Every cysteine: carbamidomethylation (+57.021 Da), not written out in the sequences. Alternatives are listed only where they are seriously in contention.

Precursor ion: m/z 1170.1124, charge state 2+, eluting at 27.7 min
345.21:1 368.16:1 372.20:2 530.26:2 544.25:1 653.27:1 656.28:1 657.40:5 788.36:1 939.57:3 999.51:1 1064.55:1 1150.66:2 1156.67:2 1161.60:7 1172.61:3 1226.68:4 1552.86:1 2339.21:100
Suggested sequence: none found

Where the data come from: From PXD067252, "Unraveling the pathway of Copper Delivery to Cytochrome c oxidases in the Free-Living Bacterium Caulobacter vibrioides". The sample analysed here came from Caulobacter vibrioides NA1000. Experimental condition: strain: NA1000; material: whole cells. Proteins were digested with trypsin. Acquisition instrument: timsTOF Pro.